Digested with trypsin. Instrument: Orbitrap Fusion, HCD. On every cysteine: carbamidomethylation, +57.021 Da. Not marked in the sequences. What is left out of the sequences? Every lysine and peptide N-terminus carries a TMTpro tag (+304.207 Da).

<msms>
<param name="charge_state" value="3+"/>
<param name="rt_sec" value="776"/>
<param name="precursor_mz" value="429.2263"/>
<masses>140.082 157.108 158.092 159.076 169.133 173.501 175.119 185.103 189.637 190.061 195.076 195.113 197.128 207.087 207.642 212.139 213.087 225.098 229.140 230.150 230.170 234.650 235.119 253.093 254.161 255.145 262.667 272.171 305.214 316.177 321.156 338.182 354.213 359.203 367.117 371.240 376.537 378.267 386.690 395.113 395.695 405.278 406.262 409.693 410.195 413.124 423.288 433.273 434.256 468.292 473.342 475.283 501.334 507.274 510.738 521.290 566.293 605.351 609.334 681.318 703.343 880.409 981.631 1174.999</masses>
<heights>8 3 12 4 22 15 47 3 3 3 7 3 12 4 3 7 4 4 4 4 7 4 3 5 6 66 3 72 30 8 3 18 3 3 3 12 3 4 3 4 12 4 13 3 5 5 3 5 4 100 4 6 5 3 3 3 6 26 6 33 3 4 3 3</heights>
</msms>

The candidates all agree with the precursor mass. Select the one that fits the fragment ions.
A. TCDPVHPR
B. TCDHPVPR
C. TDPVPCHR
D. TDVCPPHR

B, namely TCDHPVPR.

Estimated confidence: 99%
Annotated peaks:
157.11  y1-H2O
158.09  y1-NH3
169.13  int PV-CO
175.12  y1
197.13  int PV
225.10  int DH-CO
234.65  y4++
235.12  int HP
253.09  int DH
254.16  y2-H2O
255.15  y2-NH3
272.17  y2
305.21  intact tag
354.21  y3-NH3
371.24  y3
378.27  a1
406.26  b1
409.69  b4++
413.12  int CDH
468.29  y4
566.29  b2
605.35  y5
681.32  b3
880.41  y7